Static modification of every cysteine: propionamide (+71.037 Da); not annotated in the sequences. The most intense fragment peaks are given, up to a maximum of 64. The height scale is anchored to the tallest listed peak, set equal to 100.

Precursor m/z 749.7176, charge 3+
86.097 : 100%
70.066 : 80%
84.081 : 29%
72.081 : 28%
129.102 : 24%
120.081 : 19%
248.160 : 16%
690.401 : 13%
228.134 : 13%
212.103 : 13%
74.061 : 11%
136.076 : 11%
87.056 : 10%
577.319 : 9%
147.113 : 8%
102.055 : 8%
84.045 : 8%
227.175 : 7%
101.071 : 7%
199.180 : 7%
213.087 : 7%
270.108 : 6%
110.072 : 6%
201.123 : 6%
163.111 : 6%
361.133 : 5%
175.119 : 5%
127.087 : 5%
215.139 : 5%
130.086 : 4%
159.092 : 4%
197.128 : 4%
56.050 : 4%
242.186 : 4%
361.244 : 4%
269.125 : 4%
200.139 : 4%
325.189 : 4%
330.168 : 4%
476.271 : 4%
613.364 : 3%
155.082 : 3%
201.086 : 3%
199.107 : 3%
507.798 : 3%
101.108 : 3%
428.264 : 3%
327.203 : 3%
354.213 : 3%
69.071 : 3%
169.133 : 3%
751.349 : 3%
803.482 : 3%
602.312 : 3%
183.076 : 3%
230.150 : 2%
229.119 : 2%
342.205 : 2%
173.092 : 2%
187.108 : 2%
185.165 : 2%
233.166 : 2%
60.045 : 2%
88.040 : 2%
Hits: {"KIWCFGPDGTGPNILTDITK": "99%"}
PTMs: only the fixed ones | Calculated mass: 2246.1405 Da | Explained intensity: 79% | Species: Homo sapiens
Ions assigned:
ion	m/z
y1	147.11
y1++	74.06
y2	248.16
y3	361.24
y4	476.27
y5	577.32
y6	690.40
y7	803.48
y9++	507.80
b2	242.19
b3	428.26
b4	602.31
y1-H2O	129.10
y1-NH3	130.09
y2-H2O	230.15
a1	101.11
internal-GP-CO	127.09
internal-GP	155.08
internal-LT-H2O	197.13
internal-IL-CO	199.18
internal-NI-CO	200.14
internal-DI-CO	201.12
internal-PN	212.10
internal-PD	213.09
internal-LT	215.14
internal-IL	227.18
internal-NI	228.13
internal-DI	229.12
internal-GPN	269.13
internal-GPD	270.11
internal-PNI	325.19
internal-LTD	330.17
internal-WC	361.13
immonium P	70.07
immonium K-NH3	84.08
immonium L/I	86.10
immonium N	87.06
immonium D	88.04
immonium F	120.08
immonium W	159.09

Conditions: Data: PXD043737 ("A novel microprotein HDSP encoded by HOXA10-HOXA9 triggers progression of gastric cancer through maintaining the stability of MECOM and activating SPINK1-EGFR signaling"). Sample origin: Homo sapiens. Digest: trypsin. The instrument was Q Exactive HF, and the fragmentation method was HCD.